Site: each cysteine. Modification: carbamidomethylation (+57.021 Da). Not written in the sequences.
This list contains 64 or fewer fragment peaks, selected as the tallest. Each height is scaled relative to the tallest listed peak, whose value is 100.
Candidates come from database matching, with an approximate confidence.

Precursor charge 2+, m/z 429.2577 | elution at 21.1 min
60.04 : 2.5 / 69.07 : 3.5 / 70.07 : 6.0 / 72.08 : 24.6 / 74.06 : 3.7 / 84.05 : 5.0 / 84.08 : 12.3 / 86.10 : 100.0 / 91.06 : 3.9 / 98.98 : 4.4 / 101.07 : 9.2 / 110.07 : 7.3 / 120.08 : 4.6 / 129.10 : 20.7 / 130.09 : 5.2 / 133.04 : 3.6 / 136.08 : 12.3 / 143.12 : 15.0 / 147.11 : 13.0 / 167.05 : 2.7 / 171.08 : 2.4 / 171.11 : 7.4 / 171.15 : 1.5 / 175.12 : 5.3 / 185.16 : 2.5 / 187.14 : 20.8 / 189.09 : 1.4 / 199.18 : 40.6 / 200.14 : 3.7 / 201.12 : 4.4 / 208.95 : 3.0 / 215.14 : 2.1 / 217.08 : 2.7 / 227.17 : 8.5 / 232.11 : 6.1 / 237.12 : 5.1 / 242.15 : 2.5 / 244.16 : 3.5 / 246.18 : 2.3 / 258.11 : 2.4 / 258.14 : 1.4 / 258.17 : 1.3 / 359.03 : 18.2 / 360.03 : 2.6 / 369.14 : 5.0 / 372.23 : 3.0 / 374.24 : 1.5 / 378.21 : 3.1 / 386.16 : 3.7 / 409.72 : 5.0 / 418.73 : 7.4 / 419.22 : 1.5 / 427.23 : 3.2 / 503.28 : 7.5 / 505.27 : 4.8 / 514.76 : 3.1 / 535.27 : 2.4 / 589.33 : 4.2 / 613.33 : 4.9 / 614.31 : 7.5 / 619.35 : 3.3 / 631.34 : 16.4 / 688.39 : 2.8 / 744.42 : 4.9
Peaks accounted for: 147.11 (y1), 246.18 (y2), 374.24 (y3), 503.28 (y4), 631.34 (y5), 744.42 (y6), 227.17 (b2), 129.10 (y1-H2O), 130.09 (y1-NH3), 613.33 (y5-H2O), 614.31 (y5-NH3), 199.18 (a2), 242.15 (int LQ), 258.11 (int QE), 386.16 (int QEQ), 72.08 (imm V), 84.05 (imm E-H2O), 84.08 (imm K-NH3), 86.10 (imm L/I), 101.07 (imm Q)
Call: ILQEQVK
Reliability: 0.99
Could also be: nothing close
Modifications: none
Error: -1.1 ppm
Explained intensity: 58%
Measured neutral mass: 856.501 Da

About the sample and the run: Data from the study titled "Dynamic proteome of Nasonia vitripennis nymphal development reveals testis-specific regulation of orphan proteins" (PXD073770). This one is from Nasonia vitripennis. Digestion enzyme: trypsin. Instrument of acquisition: Q Exactive HF.